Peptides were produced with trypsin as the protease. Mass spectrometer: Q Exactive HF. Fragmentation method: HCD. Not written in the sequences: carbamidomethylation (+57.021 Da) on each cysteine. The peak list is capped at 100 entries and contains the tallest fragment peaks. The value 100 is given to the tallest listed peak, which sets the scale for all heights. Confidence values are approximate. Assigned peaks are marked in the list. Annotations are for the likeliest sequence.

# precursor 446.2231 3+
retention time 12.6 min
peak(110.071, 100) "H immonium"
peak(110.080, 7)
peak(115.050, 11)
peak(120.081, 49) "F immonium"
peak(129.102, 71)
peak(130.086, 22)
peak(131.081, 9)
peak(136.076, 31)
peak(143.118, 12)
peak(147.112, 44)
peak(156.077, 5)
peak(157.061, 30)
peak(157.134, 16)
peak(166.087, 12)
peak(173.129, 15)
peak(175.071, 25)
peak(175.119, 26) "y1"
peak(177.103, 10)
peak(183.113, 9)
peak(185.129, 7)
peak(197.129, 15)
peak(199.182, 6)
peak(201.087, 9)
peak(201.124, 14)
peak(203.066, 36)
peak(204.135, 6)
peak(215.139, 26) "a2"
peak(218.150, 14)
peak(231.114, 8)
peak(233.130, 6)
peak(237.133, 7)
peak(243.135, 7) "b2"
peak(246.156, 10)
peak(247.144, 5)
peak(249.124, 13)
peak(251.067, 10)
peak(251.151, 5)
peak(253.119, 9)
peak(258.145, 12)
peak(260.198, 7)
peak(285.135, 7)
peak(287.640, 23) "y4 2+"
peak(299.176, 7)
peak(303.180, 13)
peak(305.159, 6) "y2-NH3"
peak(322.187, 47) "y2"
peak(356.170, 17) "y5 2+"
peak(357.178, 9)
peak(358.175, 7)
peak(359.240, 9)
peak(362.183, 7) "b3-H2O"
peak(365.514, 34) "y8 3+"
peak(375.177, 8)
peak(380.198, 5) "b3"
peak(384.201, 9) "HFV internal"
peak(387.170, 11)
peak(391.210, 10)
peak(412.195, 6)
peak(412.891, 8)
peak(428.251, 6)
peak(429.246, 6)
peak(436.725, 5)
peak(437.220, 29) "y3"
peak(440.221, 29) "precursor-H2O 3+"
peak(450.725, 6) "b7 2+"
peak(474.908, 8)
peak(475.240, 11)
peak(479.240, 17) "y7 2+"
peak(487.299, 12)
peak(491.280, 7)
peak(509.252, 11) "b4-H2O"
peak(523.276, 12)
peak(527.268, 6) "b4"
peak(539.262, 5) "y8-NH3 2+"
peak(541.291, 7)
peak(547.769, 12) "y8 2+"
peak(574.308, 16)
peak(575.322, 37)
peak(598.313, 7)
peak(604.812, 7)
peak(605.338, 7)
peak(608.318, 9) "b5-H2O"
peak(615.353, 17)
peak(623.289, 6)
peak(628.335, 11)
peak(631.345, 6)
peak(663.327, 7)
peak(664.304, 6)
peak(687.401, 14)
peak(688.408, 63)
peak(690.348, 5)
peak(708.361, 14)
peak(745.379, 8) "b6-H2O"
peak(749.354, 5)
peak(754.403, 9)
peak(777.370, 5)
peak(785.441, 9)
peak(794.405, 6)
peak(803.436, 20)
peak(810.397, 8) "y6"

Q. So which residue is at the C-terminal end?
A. Residue: arginine (R).

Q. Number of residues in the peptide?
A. 10 residues in total.

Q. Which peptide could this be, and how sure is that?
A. ELHFVHHN[Deamidated]FR 0.99